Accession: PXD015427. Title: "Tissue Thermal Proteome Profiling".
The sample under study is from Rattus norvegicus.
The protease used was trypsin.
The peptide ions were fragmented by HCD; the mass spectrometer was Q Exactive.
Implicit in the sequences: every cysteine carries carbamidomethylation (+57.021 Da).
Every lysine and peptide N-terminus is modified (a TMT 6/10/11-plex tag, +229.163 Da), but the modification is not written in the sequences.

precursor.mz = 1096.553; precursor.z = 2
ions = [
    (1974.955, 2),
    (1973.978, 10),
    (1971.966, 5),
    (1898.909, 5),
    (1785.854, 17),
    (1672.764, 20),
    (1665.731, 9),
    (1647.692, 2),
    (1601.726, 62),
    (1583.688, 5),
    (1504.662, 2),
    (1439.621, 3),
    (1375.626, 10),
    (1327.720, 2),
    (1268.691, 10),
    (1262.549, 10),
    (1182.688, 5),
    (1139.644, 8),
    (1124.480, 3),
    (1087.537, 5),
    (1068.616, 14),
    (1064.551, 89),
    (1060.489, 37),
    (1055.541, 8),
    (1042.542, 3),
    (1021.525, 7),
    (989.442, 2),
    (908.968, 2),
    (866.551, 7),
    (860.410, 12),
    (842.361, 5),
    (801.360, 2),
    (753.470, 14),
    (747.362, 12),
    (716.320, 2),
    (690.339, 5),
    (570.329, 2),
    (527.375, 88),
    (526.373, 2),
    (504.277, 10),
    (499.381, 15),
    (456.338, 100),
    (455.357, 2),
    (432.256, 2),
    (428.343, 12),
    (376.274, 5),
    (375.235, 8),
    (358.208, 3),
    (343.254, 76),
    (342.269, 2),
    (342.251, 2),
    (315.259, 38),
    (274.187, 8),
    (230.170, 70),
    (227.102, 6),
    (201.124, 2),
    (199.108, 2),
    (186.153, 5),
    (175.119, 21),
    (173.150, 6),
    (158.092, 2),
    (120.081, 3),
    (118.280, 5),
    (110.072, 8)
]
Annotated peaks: 175.119 is y1 +R; 274.187 is y2 +V; 375.235 is y3 +T; 504.277 is y4 +E; 690.339 is y6 +GE; 1124.480 is y10; 1439.621 is y13 +LSD; 1665.731 is y15 +PE; 343.254 is b1 +L; 456.338 is b2 +L; 527.375 is b3 +A; 753.470 is b5 +PE; 866.551 is b6 +L; 1068.616 is b8 +SD; 1139.644 is b9 +A; 1268.691 is b10 +E; 158.092 is y1-NH3; 358.208 is y3-NH3; 860.410 is y8-CH4SO; 1060.489 is y10-CH4SO; 1262.549 is y12-CH4SO; 1375.626 is y13-CH4SO; 1601.726 is y15-CH4SO; 1672.764 is y16-CH4SO; 1785.854 is y17-CH4SO; 315.259 is a1; 428.343 is a2; 499.381 is a3; 1064.551 is parent-CH4SO++; 1087.537 is parent-H2O++; 199.108 is PE-CO internal; 201.124 is LS internal; 227.102 is PE internal; 230.170 is tag ion
Rank 1: LLAPELSDAESM(ox)GEETVR
Estimated confidence: 0.99
Elemental formula: C89[13C]4H155N22[15N]O35S
Calculated monoisotopic mass: 2191.0881 Da
Matched intensity: 86%
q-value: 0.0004
Protein match: PIH1 domain-containing protein 1 (Pih1d1, Q4V7F5)
Location: 6-23
Protein's organism: Rattus norvegicus
Neutral mass: 2191.091 Da
Order not fixed by the main ion series: P4-E5, S7-D8, S11-M12, G13-E14